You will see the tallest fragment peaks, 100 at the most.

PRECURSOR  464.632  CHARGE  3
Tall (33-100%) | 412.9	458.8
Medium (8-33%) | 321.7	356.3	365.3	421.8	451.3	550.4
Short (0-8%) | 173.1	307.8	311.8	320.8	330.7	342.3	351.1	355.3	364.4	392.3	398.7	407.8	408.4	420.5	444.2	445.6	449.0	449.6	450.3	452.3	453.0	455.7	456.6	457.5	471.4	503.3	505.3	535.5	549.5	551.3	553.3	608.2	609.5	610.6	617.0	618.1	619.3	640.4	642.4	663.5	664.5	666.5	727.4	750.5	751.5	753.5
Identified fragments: {"b(3)++": 321.7, "b(4)-H2O++": 356.3, "b(4)++": 365.3, "b(5)-H2O++": 412.9, "b(5)++": 421.8, "y(1)+": 451.3, "y(1)+ iso1": 452.3, "precursor-H2O+++": 458.8, "b(6)++": 471.4, "b(2)+": 505.3, "y(2)+": 550.4, "y(2)+ iso1": 551.3, "b(3)+": 642.4, "y(3)+": 663.5, "y(3)+ iso1": 664.5, "y(4)+": 750.5, "y(4)+ iso1": 751.5}
Possible peptides:
1) [TMTpro]-SLHSLVK[TMTpro] - 98%
Molecular formula: C51[13C]14H112N12[15N]4O16 | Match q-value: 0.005 | Protein's organism: Homo sapiens | Precursor neutral mass: 1390.874 Da | Order not shown by the fragments: S1-L2

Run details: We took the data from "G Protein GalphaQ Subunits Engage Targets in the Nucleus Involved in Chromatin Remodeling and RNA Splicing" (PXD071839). Sample from Homo sapiens. Protein cleavage by trypsin. Instrument: Orbitrap Fusion (fragmentation by CID). Fragment tolerance: 0.5 m/z.